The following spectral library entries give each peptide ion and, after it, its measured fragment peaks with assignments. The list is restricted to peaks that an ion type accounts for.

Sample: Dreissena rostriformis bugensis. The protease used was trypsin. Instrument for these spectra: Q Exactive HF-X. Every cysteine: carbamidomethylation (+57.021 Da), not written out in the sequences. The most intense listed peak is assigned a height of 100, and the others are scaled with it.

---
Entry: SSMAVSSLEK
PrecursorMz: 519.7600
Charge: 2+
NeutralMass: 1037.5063
data:
  102.055: 13  # immonium E
  104.053: 44  # immonium M
  129.102: 100  # y1-H2O
  130.087: 25  # y1-NH3
  147.077: 22  # a2
  147.113: 39  # y1
  175.071: 17  # b2
  258.145: 16  # y2-H2O
  276.156: 11  # y2
  288.101: 15  # b3-H2O
  563.305: 30  # y5
  662.372: 35  # y6
  733.410: 40  # y7
  892.414: 10  # b9
Reliability: high, 99%

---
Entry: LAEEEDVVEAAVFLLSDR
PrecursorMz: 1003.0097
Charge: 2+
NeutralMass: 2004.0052
data:
  102.056: 5  # immonium E
  120.081: 5  # immonium F
  157.134: 14  # a2
  175.119: 30  # y1
  185.129: 31  # b2
  201.087: 12  # internal AE
  231.098: 3  # internal EE-CO
  241.082: 14  # internal EE-H2O
  245.077: 7  # internal ED
  259.092: 19  # internal EE
  314.171: 19  # b3
  330.130: 9  # internal AEE
  344.145: 4  # internal EDV
  356.109: 6  # internal EED-H2O
  370.125: 6  # internal EEE-H2O
  374.119: 10  # internal EED
  377.178: 23  # y3
  388.135: 9  # internal EEE
  415.218: 3  # a4
  425.202: 6  # b4-H2O
  443.214: 17  # b4
  459.173: 6  # internal AEEE
  473.190: 4  # internal EEDV
  490.262: 18  # y4
  503.162: 11  # internal EEED
  554.248: 5  # b5-H2O
  572.257: 10  # b5
  603.348: 16  # y5
  687.282: 23  # b6
  750.417: 36  # y6
  758.354: 4  # a7
  768.344: 3  # b7-H2O
  786.348: 13  # b7
  849.486: 27  # y7
  885.426: 4  # b8
  920.520: 39  # y8
  991.556: 48  # y9
  1102.592: 7  # y10-H2O
  1103.581: 4  # y10-NH3
  1120.600: 92  # y10
  1219.669: 100  # y11
  1318.736: 22  # y12
  1433.766: 24  # y13
  1562.802: 13  # y14
  1691.844: 5  # y15
Reliability: high, 99%

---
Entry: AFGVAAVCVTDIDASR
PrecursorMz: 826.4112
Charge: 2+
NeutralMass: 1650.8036
data:
  120.080: 24  # immonium F
  175.119: 28  # y1
  191.118: 20  # a2
  219.113: 28  # b2
  228.134: 18  # internal GVA
  242.150: 12  # internal VAA
  276.134: 75  # b3
  299.171: 21  # internal GVAA
  304.164: 8  # internal FGV
  333.189: 30  # y3
  347.208: 29  # a4
  359.174: 31  # internal VCV
  375.205: 20  # b4
  418.248: 12  # a5
  446.238: 9  # b5
  448.213: 7  # y4
  489.282: 13  # a6
  517.280: 15  # b6
  561.301: 36  # y5
  676.324: 13  # y6
  777.376: 34  # y7
  876.441: 33  # y8
  1036.470: 100  # y9
  1135.537: 58  # y10
  1206.577: 54  # y11
  1277.616: 65  # y12
Reliability: high, 99%